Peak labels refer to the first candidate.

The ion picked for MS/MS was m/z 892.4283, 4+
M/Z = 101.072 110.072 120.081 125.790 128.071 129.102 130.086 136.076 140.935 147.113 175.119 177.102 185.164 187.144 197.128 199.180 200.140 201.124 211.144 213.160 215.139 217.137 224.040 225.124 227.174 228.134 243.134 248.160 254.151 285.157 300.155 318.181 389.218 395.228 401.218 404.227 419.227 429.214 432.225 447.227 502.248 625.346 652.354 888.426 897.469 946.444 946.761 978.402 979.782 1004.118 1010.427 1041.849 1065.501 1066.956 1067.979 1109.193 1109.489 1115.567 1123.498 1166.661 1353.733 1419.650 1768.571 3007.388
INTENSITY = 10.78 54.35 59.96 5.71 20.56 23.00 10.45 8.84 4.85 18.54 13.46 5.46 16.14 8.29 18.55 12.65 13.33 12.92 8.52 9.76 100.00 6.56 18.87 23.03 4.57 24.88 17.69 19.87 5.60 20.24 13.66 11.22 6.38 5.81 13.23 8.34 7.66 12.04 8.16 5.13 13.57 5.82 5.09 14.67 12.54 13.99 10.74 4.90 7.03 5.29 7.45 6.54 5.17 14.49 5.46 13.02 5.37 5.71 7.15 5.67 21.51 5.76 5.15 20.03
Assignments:
- H immonium, 110.07
- F immonium, 120.08
- y(1)-H2O+, 129.10
- y(1)-NH3+, 130.09
- Y immonium, 136.08
- y(1)+, 147.11
- internal-LL-CO, 199.18
- a(2)+, 215.14
- b(2)-H2O+, 225.12
- internal-LL, 227.17
- b(2)+, 243.13
- y(2)+, 248.16
- b(3)+, 300.16
- internal-LGF, 318.18
- internal-GFLA, 389.22
- y(3)+, 395.23
- a(4)+, 419.23
- b(4)-H2O+, 429.21
- b(4)+, 447.23
- b(12)-H2O++, 652.35
- y(23)+++, 946.44
- y(16)++, 1010.43
- y(17)++, 1066.96
- y(18)++, 1123.50
- y(25)+, 3007.39
Candidate: ELGFLAVHGFLHLLGYDHM[Oxidation]TKEEEEEMFTK
How sure: 50%
Could also be: ELGFLAVHGFLHLLGYDHMTKEEEEEM[Oxidation]FTK (35%)
Protein's organism: Bacillus subtilis

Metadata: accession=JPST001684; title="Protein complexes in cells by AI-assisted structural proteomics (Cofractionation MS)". The sample derives from Bacillus subtilis subsp. subtilis str. 168. Recorded for this sample: strain: 168. Digestion of the proteins employed trypsin. The experiment used Q Exactive as its mass spectrometer.